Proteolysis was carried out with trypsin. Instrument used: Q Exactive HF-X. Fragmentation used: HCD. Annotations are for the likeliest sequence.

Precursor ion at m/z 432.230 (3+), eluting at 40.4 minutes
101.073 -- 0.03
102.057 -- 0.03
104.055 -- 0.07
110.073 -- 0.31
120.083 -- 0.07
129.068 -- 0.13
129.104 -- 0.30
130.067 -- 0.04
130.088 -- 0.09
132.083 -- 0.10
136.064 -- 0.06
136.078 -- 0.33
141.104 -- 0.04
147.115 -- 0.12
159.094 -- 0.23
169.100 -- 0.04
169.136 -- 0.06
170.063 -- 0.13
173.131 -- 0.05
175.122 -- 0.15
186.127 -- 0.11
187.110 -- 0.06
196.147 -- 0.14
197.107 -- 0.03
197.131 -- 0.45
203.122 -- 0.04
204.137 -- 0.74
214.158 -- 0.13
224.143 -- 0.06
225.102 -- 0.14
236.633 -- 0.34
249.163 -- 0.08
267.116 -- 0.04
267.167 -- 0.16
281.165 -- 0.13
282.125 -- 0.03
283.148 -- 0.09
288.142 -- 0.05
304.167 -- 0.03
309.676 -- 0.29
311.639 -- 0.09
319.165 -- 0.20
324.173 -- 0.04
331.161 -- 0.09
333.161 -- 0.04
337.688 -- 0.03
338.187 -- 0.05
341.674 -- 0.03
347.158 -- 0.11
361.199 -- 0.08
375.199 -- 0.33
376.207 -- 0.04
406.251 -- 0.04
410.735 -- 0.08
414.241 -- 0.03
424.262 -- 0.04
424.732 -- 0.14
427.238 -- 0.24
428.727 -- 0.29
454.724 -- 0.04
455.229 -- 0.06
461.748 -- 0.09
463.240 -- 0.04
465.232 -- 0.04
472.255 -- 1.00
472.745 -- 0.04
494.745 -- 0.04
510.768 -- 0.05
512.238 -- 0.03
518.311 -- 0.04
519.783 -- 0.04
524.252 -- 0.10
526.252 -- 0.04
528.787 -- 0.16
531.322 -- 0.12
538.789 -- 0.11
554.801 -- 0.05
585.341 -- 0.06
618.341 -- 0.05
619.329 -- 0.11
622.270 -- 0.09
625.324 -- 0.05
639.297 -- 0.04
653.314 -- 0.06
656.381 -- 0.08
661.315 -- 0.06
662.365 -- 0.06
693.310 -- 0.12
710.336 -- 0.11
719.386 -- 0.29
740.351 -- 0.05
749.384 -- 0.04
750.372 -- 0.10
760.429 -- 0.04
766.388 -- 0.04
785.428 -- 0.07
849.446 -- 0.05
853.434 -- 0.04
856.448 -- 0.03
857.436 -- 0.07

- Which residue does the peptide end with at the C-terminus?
  Arginine (R)

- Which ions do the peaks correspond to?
  175.122: y1 +R
304.167: y2 +E
375.199: y3 +A
472.255: y4 +P
236.633: y4^2
585.341: y5 +I
656.381: y6 +A
785.428: y7 +E
461.748: y8^2 +H
554.801: y10^2 +SV
639.297: b5
710.336: b6 +A
455.229: y4-NH3
324.173: SVH internal
102.057: Imm-E
110.073: Imm-H
159.094: Imm-W

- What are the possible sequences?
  {"WSVHEAIPAER": "firm"}

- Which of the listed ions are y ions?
  y1, y2, y3, y4, y5, y6, y7, y8 and y10.

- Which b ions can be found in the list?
  b5 and b6.

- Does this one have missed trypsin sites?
  Missed cleavages: none.

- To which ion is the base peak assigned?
  That peak, m/z 472.255, is y4: the last 4 residues (PAER), charge 1+.